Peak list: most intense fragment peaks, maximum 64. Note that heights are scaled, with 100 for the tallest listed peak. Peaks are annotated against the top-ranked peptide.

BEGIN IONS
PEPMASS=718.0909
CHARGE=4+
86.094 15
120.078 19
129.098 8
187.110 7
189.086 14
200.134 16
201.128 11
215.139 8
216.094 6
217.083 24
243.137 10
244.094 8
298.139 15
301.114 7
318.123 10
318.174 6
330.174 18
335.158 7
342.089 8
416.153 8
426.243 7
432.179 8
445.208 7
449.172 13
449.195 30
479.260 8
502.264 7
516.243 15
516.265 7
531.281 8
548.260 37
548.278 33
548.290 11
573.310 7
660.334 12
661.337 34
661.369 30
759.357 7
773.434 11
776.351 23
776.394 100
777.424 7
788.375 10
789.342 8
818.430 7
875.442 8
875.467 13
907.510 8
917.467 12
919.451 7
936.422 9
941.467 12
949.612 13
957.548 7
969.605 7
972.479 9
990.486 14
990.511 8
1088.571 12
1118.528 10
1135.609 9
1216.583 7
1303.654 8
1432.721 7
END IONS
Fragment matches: 449.195 -> y3, 548.260 -> y4, 661.337 -> y5, 875.442 -> y7, 990.486 -> y8, 1118.528 -> y9, 217.083 -> b2, 516.243 -> b4, 941.467 -> b8, 1303.654 -> b11, 318.123 -> y2-17, 759.357 -> y6-17, 189.086 -> a2, 298.139 -> int PEA, 301.114 -> int GDQ, 445.208 -> int PEAF, 86.094 -> L/I immonium
Best match: SELWKPEAFSQEFGDQDVDLVNC(cam)R (highly likely)
Modifications: carbamidomethylation on C23
Elemental formula: C125H185N33O43S
Calculated mass: 2868.3025 Da
Matched intensity: 31%
Neutral mass: 2868.334 Da

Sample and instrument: The specimen is from Homo sapiens. Sample conditions: strain: 414C2 induced pluripotent stem cell line; material: cells. The proteins were cleaved with trypsin. The instrument used was TripleTOF 5600.